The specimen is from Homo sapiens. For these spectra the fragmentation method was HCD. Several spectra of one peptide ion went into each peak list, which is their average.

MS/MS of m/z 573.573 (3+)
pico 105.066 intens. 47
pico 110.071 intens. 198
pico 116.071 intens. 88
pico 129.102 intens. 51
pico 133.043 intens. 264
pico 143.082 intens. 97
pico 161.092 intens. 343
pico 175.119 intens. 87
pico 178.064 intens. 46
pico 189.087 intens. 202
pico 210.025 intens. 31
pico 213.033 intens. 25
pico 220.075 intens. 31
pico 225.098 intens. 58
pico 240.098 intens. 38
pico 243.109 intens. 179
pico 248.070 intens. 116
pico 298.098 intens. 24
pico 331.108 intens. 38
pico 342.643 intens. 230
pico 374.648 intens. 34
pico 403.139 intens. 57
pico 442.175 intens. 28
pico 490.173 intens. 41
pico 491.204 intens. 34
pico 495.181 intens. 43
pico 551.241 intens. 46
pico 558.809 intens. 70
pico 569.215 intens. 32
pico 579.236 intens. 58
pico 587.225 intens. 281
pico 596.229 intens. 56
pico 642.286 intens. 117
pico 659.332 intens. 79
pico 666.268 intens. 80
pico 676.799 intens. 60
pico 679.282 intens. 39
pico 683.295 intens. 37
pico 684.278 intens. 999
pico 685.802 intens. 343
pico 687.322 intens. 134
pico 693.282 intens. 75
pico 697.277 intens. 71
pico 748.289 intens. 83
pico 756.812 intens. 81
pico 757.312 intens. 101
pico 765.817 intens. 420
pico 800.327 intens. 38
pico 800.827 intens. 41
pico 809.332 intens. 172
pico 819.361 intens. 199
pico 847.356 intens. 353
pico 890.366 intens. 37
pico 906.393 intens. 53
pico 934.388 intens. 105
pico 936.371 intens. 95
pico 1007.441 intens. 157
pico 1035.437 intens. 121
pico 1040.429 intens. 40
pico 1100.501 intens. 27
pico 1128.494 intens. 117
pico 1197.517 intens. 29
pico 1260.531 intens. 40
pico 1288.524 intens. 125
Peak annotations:
* 243.109 = y2+
* 403.139 = y3+
* 490.173 = y4+
* 587.225 = y5+
* 684.278 = y6+
* 342.643 = y6++
* 1040.429 = y9+
* 642.286 = y11++
* 685.802 = y12++
* 765.817 = y13++
* 809.332 = y14++
* 189.087 = b2+
* 679.282 = b6+
* 936.371 = b8+
* 1035.437 = b9+
* 225.098 = y2-H2O+
* 569.215 = y5-H2O+
* 666.268 = y6-H2O+
* 676.799 = y12-H2O++
* 756.812 = y13-H2O++
* 800.327 = y14-H2O++
* 800.827 = y14-NH3++
* 331.108 = b3-H2O+
* 161.092 = a2+
* 1007.441 = a9+
* 220.075 = internal-SC[Carbamidomethyl]-CO
* 248.070 = internal-SC[Carbamidomethyl]
* 298.098 = internal-C[Carbamidomethyl]H
* 442.175 = internal-PPSC[Carbamidomethyl]
* 491.204 = internal-C[Carbamidomethyl]SSR
* 579.236 = internal-PPSC[Carbamidomethyl]H
* 110.071 = imm(H)
* 133.043 = imm(C(cam))
* 757.312 = y13-H2O++ M+1
Match: TSC[Carbamidomethyl]SSRPC[Carbamidomethyl]VPPSC[Carbamidomethyl]HS (99%)
Monoisotopic mass: 1717.6971 Da; Source protein: Keratin, type I cuticular Ha1 (KRT31, Q15323); Protein positions: 14-28; Order not fixed by the main ion series: S5-R6, P7-C8, H14-S15